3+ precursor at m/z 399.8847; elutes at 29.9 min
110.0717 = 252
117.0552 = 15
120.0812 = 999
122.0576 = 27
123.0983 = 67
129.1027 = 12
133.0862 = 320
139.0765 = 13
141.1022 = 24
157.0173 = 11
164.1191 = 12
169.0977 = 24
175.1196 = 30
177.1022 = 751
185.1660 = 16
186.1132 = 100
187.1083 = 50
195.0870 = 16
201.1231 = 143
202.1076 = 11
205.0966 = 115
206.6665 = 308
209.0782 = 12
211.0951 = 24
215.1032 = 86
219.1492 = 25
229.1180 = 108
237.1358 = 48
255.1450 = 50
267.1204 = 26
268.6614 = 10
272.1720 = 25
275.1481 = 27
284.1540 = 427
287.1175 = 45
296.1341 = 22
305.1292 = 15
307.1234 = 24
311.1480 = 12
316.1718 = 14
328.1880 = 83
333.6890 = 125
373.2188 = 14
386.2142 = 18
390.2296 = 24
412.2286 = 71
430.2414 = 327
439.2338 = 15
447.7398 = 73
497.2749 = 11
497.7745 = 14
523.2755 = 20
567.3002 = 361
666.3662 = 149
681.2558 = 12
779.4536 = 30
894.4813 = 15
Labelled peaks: 175.1196 y(1) +R; 272.1720 y(2) +P; 373.2188 y(3) +T; 430.2414 y(4) +G; 567.3002 y(5) +H; 284.1540 y(5)^2+; 666.3662 y(6) +V; 333.6890 y(6)^2+; 779.4536 y(7) +I; 390.2296 y(7)^2+; 894.4813 y(8) +D; 447.7398 y(8)^2+; 497.2749 y(9)^2+ +V; 205.0966 b(2) +GF; 255.1450 y(2)-NH3; 412.2286 y(4)-H2O; 275.1481 y(5)-H2O^2+; 439.2338 y(8)-NH3^2+; 177.1022 a(2); 187.1083 VD-CO internal; 195.0870 HG internal; 201.1231 DI-CO internal; 215.1032 VD internal; 229.1180 DI internal; 237.1358 VH internal; 296.1341 HGT internal; 328.1880 VDI internal; 110.0717 immonium H; 120.0812 immonium F; 497.7745 y(9)^2+ iso1
Peptide call: GFVDIVHGTPR
Conf.: 99%
PTMs: none | Chemical formula: C54H84N16O15 | Calculated monoisotopic mass: 1196.6302 Da | Precursor mass error: +1.7 ppm | Matched intensity: 79% | Backbone bonds with an ion: 9 of 10 | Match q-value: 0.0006 | Protein: HTH-type sugar sensing transcriptional regulator TrmBL1 (trmBL1, Q8U4G4) | Position in protein: 59-69 | Organism: Pyrococcus furiosus

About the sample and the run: Sample organism: Pyrococcus furiosus. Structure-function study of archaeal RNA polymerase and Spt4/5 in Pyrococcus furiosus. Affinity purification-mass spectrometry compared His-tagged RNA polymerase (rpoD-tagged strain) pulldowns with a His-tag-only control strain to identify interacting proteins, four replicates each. The proteins underwent trypsin digestion. MS instrument: Q Exactive HF.